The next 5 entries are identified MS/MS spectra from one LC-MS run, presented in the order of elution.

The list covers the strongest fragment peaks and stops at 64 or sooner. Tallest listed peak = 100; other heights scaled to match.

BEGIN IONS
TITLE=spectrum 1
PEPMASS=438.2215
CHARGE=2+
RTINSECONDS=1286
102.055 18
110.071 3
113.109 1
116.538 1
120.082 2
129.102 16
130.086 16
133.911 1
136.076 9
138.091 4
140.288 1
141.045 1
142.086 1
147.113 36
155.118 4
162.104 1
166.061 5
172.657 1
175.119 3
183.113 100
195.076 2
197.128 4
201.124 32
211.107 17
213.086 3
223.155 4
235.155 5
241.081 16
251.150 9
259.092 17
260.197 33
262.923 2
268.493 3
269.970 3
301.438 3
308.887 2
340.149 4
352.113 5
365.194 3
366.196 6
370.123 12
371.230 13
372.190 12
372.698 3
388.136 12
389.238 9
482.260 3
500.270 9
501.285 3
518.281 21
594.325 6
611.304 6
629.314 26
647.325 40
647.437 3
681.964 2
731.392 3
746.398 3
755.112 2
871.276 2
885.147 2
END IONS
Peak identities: 147.113: y1, 260.197: y2, 389.238: y3, 518.281: y4, 647.325: y5, 746.398: y6, 129.102: y1-H2O, 130.086: y1-NH3, 371.230: y3-H2O, 500.270: y4-H2O, 629.314: y5-H2O, 211.107: b2-H2O, 340.149: b3-H2O, 102.055: a1, 201.124: a2, 241.081: EE-H2O internal, 259.092: EE internal, 370.123: EEE-H2O internal, 388.136: EEE internal
Suggested sequence: EVEEEIK
Match probability: 0.99
Monoisotopic mass: 874.4284 Da
Intensity explained: 59%
Bonds covered: 6 of 6
Order not shown by the fragments: none

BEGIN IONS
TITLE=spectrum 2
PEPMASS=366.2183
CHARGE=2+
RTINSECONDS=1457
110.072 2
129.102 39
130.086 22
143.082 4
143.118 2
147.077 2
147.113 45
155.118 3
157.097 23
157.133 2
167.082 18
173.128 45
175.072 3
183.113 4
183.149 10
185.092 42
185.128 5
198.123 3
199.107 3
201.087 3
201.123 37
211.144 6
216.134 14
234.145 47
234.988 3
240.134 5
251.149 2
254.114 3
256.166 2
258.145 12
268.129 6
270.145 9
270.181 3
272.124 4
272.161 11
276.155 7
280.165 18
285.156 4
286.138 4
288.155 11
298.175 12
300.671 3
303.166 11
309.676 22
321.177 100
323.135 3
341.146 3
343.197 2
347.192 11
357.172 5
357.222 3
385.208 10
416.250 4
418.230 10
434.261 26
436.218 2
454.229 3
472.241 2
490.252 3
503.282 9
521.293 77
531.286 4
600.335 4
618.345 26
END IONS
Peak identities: 147.113: y1, 234.145: y2, 321.177: y3, 434.261: y4, 521.293: y5, 618.345: y6, 309.676: y6²⁺, 211.144: b2, 298.175: b3, 129.102: y1-H2O, 130.086: y1-NH3, 216.134: y2-H2O, 303.166: y3-H2O, 416.250: y4-H2O, 503.282: y5-H2O, 600.335: y6-H2O, 300.671: y6-H2O²⁺, 280.165: b3-H2O, 183.149: a2, 270.181: a3, 147.077: SS-CO internal, 157.097: PS-CO internal, 167.082: PS-H2O internal, 173.128: SI-CO internal, 175.072: SS internal, 183.113: SI-H2O internal, 185.092: PS internal, 201.123: SI internal, 270.145: SIS-H2O internal, 288.155: SIS internal, 385.208: PSIS internal, 472.241: PSISS internal
Suggested sequence: LPSISSK
Match probability: 0.99
Monoisotopic mass: 730.4225 Da
Intensity explained: 83%
Bonds covered: 6 of 6
Order not shown by the fragments: none

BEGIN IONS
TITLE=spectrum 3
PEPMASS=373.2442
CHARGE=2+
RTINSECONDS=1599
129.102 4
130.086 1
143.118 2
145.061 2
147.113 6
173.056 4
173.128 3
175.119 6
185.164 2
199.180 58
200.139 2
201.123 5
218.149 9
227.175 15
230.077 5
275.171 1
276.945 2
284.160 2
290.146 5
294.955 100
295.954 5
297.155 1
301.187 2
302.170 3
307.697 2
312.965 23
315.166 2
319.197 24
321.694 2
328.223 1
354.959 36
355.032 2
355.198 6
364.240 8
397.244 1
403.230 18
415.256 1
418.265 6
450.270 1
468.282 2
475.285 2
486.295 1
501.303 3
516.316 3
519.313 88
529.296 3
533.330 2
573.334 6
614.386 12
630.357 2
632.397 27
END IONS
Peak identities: 147.113: y1, 218.149: y2, 319.197: y3, 418.265: y4, 519.313: y5, 632.397: y6, 227.175: b2, 328.223: b3, 129.102: y1-H2O, 130.086: y1-NH3, 200.139: y2-H2O, 201.123: y2-NH3, 301.187: y3-H2O, 302.170: y3-NH3, 501.303: y5-H2O, 614.386: y6-H2O, 307.697: y6-H2O²⁺, 199.180: a2, 364.240: p-H2O²⁺, 415.256: LTVT internal
Suggested sequence: LLTVTAK
Match probability: 0.99
Monoisotopic mass: 744.4745 Da
Intensity explained: 53%
Bonds covered: 6 of 6
Order not shown by the fragments: none

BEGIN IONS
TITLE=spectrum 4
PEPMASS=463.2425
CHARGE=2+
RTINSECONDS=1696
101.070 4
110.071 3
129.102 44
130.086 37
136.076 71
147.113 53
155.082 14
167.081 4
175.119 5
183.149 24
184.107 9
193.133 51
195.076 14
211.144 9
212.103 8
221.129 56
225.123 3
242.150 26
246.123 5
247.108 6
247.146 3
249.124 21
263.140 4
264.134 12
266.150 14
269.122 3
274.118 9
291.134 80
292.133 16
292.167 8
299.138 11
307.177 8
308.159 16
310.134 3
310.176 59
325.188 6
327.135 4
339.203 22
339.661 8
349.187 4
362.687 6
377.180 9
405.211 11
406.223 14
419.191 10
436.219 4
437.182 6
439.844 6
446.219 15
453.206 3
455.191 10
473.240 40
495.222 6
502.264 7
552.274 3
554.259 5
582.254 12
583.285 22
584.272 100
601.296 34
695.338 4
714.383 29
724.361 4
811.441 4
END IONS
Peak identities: 147.113: y1, 310.176: y2, 473.240: y3, 601.296: y4, 714.383: y5, 811.441: y6, 406.223: y6²⁺, 212.103: b2, 325.188: b3, 129.102: y1-H2O, 130.086: y1-NH3, 292.167: y2-H2O, 583.285: y4-H2O, 584.272: y4-NH3, 195.076: b2-NH3, 307.177: b3-H2O, 308.159: b3-NH3, 436.219: b4-NH3, 184.107: a2, 183.149: PL-CO internal, 211.144: PL internal, 242.150: LQ internal, 299.138: YY-CO internal, 327.135: YY internal, 339.203: PLQ internal, 405.211: LQY internal, 455.191: QYY internal, 502.264: PLQY internal, 101.070: imm Q, 136.076: imm Y
Suggested sequence: NPLQYYK
Match probability: 0.99
Monoisotopic mass: 924.4705 Da
Intensity explained: 63%
Bonds covered: 6 of 6
Order not shown by the fragments: none

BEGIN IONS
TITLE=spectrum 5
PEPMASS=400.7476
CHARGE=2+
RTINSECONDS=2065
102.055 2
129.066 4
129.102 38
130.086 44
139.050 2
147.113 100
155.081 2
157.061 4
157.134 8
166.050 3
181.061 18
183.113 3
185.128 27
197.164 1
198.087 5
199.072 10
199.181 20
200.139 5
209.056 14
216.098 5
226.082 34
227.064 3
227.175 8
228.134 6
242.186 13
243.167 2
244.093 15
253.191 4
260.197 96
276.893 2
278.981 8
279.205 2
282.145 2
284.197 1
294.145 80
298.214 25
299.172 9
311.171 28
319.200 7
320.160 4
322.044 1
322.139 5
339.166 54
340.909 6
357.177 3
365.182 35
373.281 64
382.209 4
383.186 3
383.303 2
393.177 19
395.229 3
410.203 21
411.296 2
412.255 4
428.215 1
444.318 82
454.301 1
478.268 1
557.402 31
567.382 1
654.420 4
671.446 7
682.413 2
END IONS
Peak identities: 147.113: y1, 260.197: y2, 373.281: y3, 444.318: y4, 557.402: y5, 279.205: y5²⁺, 671.446: y6, 244.093: b2, 357.177: b3, 428.215: b4, 129.102: y1-H2O, 130.086: y1-NH3, 242.186: y2-H2O, 654.420: y6-NH3, 226.082: b2-H2O, 227.064: b2-NH3, 339.166: b3-H2O, 410.203: b4-H2O, 102.055: a1, 216.098: a2, 157.134: LA-CO internal, 185.128: LA internal, 199.181: LL-CO internal, 200.139: NL-CO internal, 227.175: LL internal, 228.134: NL internal, 298.214: LAL internal, 299.172: NLA internal, 411.296: LALL internal, 412.255: NLAL internal
Suggested sequence: ENLALLK
Match probability: 0.99
Monoisotopic mass: 799.4804 Da
Intensity explained: 72%
Bonds covered: 6 of 6
Order not shown by the fragments: none

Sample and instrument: Sample details: run type: standard. How were the ions fragmented? By HCD. Source: synthetic peptides.